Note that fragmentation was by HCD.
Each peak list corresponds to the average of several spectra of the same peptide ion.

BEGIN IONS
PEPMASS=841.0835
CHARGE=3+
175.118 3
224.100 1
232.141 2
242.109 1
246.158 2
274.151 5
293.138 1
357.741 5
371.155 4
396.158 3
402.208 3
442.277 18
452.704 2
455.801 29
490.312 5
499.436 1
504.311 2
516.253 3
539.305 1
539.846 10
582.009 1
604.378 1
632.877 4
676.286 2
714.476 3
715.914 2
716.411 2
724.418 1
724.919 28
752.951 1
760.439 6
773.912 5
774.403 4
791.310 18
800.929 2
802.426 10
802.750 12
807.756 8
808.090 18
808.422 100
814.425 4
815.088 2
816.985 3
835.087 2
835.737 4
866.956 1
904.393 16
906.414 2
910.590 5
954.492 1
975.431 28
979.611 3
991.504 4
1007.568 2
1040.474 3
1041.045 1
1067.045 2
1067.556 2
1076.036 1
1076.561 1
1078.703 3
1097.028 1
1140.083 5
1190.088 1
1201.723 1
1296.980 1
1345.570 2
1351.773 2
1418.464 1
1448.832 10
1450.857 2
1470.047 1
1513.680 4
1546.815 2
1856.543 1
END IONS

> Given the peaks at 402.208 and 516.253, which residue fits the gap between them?
The observed gap, 114.045, agrees with the residue mass of asparagine (N), 114.043.

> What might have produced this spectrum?
[iTRAQ4plex]-EQNC[Carbamidomethyl]DLAPSGEVS[Phospho]PVK[iTRAQ4plex]PLGR
Estimated confidence: 99%

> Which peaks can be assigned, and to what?
175.118 -> y1, 224.100 -> int(PSG-H2O), 232.141 -> y2, 242.109 -> int(PSG), 246.158 -> a1, 274.151 -> b1, 357.741 -> y5²⁺, 371.155 -> int(PSGE), 402.208 -> b2, 442.277 -> y4, 455.801 -> y7²⁺, 490.312 -> y8-H3PO4²⁺, 516.253 -> b3, 539.305 -> y8²⁺, 539.846 -> y9-H3PO4²⁺, 604.378 -> y10-H3PO4²⁺, 632.877 -> y11-H3PO4²⁺, 676.286 -> b4, 714.476 -> y5, 724.919 -> y13-H3PO4²⁺, 760.439 -> y14-H3PO4²⁺, 773.912 -> y13²⁺, 774.403 -> y13²⁺ 13C, 791.310 -> b5, 800.929 -> y14-NH3²⁺, 808.422 -> prec-H3PO4³⁺, 816.985 -> y15-H3PO4²⁺, 835.087 -> prec-H2O³⁺, 904.393 -> b6, 910.590 -> y7, 954.492 -> y17-H3PO4²⁺, 975.431 -> b7, 979.611 -> y8-H3PO4, 991.504 -> b16-H3PO4²⁺, 1040.474 -> b16²⁺, 1078.703 -> y9-H3PO4, 1345.570 -> b11, 1351.773 -> y12-H3PO4, 1448.832 -> y13-H3PO4, 1513.680 -> b13-H3PO4, 1546.815 -> y13